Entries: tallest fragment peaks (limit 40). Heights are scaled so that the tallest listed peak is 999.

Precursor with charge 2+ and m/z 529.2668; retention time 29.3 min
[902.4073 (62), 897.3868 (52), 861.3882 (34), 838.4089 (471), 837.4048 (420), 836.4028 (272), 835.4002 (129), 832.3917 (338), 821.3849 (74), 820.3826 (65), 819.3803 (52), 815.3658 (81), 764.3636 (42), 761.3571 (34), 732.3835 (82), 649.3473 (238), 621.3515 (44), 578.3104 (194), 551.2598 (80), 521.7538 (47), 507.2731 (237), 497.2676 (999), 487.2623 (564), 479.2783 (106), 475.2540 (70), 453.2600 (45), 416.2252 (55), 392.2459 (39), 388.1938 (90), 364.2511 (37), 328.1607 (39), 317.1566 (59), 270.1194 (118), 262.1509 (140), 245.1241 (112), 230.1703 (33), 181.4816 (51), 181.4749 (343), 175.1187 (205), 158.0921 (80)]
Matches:
#1 (+304.21)-SDAAM(+15.99)SR	99%
Formula: C35[13C]7H73N11[15N]2O16S
Calculated monoisotopic mass: 1056.5194 Da
Precursor error: -0.4 ppm
Cleavages seen: 6 of 6
Observed mass: 1056.519 Da
Ion assignments:
y1-17: 158.0921
y1: 175.1187
y2-17: 245.1241
y2: 262.1509
a1: 364.2511
b1: 392.2459
y4-64: 416.2252
a2: 479.2783
y5-64: 487.2623
parent-64^2+: 497.2676
b2: 507.2731
y5: 551.2598
b3: 578.3104
a4: 621.3515
b4: 649.3473
b5-64: 732.3835

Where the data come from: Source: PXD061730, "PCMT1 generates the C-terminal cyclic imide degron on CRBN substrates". Organisms in this study: Homo sapiens and Mus musculus. Sample details: run type: fraction series; material: hippocampus; tmt channels: wild type and Crbn knockout mice (4 each); fraction: 10. The digest was prepared with trypsin. Instrument and fragmentation method: Orbitrap Eclipse, HCD.